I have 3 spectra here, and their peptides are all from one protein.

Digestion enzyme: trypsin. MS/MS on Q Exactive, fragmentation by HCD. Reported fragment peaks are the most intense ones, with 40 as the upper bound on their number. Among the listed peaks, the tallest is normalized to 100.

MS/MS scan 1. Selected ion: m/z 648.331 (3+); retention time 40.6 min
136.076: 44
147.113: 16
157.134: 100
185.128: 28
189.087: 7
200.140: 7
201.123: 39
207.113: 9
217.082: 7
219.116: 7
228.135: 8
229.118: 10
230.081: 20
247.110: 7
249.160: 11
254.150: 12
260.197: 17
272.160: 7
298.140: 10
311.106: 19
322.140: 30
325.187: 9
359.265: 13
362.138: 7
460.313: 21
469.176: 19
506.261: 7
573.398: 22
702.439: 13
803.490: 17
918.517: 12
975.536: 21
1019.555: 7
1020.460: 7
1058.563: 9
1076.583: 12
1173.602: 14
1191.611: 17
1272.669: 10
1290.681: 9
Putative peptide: AISAYM[Oxidation]VDTGDTELTVLK
Confidence: secure
Competing matches: none found
Peak labels:
136.076: 44 (immonium Y)
147.113: 16 (y1)
157.134: 100 (a2)
185.128: 28 (b2)
189.087: 7 (int DT-CO)
200.140: 7 (unknown)
201.123: 39 (int IS)
207.113: 9 (unknown)
217.082: 7 (int DT)
219.116: 7 (int M[Oxidation]V-CO)
228.135: 8 (unknown)
229.118: 10 (unknown)
230.081: 20 (unknown)
247.110: 7 (int M[Oxidation]V)
249.160: 11 (unknown)
254.150: 12 (b3-H2O)
260.197: 17 (y2)
272.160: 7 (b3)
298.140: 10 (unknown)
311.106: 19 (int YM[Oxidation])
322.140: 30 (int SAY)
325.187: 9 (b4-H2O)
359.265: 13 (y3)
362.138: 7 (int M[Oxidation]VD)
460.313: 21 (y4)
469.176: 19 (int SAYM[Oxidation])
506.261: 7 (b5)
573.398: 22 (y5)
702.439: 13 (y6)
803.490: 17 (y7)
918.517: 12 (y8)
975.536: 21 (y9)
1019.555: 7 (unknown)
1020.460: 7 (unknown)
1058.563: 9 (unknown)
1076.583: 12 (y10)
1173.602: 14 (y11-H2O)
1191.611: 17 (y11)
1272.669: 10 (y12-H2O)
1290.681: 9 (y12)

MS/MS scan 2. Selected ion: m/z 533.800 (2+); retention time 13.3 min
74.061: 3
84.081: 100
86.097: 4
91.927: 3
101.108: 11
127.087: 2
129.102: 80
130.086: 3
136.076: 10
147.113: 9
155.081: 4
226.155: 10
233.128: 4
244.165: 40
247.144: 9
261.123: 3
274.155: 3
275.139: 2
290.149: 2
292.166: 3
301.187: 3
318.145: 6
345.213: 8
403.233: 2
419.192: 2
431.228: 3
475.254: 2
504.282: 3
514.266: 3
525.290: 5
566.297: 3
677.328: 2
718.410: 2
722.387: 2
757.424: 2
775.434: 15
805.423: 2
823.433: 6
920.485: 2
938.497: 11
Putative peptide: KYGPYLTPK
Confidence: secure
Competing matches: none found
Peak labels:
74.061: 3 (immonium T)
84.081: 100 (immonium K-NH3)
86.097: 4 (immonium L/I)
91.927: 3 (unknown)
101.108: 11 (a1)
127.087: 2 (unknown)
129.102: 80 (y1-H2O)
130.086: 3 (y1-NH3)
136.076: 10 (immonium Y)
147.113: 9 (y1)
155.081: 4 (unknown)
226.155: 10 (y2-H2O)
233.128: 4 (unknown)
244.165: 40 (y2)
247.144: 9 (unknown)
261.123: 3 (unknown)
274.155: 3 (b2-H2O)
275.139: 2 (b2-NH3)
290.149: 2 (unknown)
292.166: 3 (b2)
301.187: 3 (unknown)
318.145: 6 (int YGP)
345.213: 8 (y3)
403.233: 2 (unknown)
419.192: 2 (unknown)
431.228: 3 (int GPYL)
475.254: 2 (int PYLT)
504.282: 3 (unknown)
514.266: 3 (unknown)
525.290: 5 (parent-NH3++)
566.297: 3 (unknown)
677.328: 2 (unknown)
718.410: 2 (y6)
722.387: 2 (b6)
757.424: 2 (y7-H2O)
775.434: 15 (y7)
805.423: 2 (b7-H2O)
823.433: 6 (b7)
920.485: 2 (b8)
938.497: 11 (y8)

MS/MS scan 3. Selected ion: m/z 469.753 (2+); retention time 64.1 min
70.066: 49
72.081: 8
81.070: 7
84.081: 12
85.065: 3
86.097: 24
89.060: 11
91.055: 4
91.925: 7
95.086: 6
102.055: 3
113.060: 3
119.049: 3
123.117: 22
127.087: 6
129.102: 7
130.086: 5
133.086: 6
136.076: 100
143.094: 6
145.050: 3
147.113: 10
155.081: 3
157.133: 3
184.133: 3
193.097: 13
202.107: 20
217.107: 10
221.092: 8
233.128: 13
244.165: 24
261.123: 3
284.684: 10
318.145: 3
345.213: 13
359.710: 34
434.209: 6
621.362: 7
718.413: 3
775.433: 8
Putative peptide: YGPYLTPK
Confidence: secure
Competing matches: none found
Peak labels:
70.066: 49 (immonium P)
72.081: 8 (unknown)
81.070: 7 (unknown)
84.081: 12 (immonium K-NH3)
85.065: 3 (unknown)
86.097: 24 (immonium L/I)
89.060: 11 (unknown)
91.055: 4 (unknown)
91.925: 7 (unknown)
95.086: 6 (unknown)
102.055: 3 (unknown)
113.060: 3 (unknown)
119.049: 3 (unknown)
123.117: 22 (unknown)
127.087: 6 (int GP-CO)
129.102: 7 (y1-H2O)
130.086: 5 (y1-NH3)
133.086: 6 (unknown)
136.076: 100 (immonium Y)
143.094: 6 (unknown)
145.050: 3 (unknown)
147.113: 10 (y1)
155.081: 3 (int GP)
157.133: 3 (unknown)
184.133: 3 (unknown)
193.097: 13 (a2)
202.107: 20 (unknown)
217.107: 10 (unknown)
221.092: 8 (b2)
233.128: 13 (int PY-CO)
244.165: 24 (y2)
261.123: 3 (int PY)
284.684: 10 (unknown)
318.145: 3 (b3)
345.213: 13 (y3)
359.710: 34 (y6++)
434.209: 6 (unknown)
621.362: 7 (y5)
718.413: 3 (y6)
775.433: 8 (y7)

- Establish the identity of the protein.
  Prepilin-type N-terminal cleavage/methylation domain-containing protein (Cthe_1104, A3DEF7, Acetivibrio thermocellus).

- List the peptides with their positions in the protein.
  AISAYMVDTGDTELTVLK (56-73), KYGPYLTPK (118-126), YGPYLTPK (119-126).

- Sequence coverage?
  A total of 27 of 176 residues (15%).